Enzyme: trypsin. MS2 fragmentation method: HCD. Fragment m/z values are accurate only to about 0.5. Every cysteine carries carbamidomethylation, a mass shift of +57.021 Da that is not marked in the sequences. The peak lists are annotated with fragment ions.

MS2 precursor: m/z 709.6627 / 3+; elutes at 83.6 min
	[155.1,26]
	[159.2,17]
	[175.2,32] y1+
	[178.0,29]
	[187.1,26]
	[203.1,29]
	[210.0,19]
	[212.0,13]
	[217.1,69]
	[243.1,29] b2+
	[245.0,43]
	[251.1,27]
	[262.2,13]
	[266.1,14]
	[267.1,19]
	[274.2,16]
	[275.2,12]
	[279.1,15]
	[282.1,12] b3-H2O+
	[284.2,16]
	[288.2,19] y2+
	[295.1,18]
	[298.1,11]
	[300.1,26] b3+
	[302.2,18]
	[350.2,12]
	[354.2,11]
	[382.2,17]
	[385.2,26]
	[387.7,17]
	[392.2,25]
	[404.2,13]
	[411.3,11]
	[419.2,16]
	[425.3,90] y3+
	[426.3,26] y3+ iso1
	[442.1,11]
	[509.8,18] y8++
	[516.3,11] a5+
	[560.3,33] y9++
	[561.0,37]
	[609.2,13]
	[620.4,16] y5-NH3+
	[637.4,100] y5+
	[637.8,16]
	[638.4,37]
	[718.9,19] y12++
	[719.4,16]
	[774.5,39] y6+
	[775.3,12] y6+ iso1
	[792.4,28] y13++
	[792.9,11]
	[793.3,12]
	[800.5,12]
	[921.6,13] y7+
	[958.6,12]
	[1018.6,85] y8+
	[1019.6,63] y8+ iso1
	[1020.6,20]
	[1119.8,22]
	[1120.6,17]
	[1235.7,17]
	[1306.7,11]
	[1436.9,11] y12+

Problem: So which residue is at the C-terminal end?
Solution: Arginine, written R.

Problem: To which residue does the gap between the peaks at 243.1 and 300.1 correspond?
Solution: The gap equals 57.0 and corresponds to glycine (G), which has a residue mass of 57.0.

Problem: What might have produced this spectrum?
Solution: (ac)-AEGPFFMADTPFHPDHLR (very high, 99%)

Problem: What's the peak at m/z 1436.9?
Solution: m/z 1436.9 is y12+: the last 12 residues (MADTPFHPDHLR), charge 1+.

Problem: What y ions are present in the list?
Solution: y1, y2, y3, y5, y6, y7, y8, y9, y12 and y13.

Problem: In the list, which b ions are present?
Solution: b2 and b3.